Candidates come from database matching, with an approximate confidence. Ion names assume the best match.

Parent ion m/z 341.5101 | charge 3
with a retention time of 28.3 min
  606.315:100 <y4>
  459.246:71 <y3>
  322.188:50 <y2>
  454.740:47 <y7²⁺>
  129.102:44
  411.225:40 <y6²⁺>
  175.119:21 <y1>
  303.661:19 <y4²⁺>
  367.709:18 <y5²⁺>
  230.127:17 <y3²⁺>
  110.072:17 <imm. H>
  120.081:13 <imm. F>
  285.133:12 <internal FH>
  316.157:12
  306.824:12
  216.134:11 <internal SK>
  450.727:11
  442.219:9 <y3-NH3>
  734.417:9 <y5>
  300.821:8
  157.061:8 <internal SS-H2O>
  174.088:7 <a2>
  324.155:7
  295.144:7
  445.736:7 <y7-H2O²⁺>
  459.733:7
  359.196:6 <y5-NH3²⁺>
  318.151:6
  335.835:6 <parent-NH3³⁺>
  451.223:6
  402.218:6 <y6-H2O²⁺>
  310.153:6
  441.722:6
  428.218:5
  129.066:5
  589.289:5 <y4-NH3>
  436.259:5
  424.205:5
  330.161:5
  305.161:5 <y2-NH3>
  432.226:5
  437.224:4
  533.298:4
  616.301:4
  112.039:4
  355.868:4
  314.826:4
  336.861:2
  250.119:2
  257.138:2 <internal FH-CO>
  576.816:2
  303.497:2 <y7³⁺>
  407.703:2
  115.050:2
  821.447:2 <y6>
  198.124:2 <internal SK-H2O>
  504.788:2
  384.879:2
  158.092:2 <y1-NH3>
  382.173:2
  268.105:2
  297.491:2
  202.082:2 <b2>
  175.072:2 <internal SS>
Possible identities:
  NSSKFHFR: 99%
Formula: C46H67N15O12 | Precursor error: -0.9 ppm | Explained intensity: 72%

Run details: Species sampled: Homo sapiens. Proteins were cut into peptides with trypsin. The fragmentation method was HCD.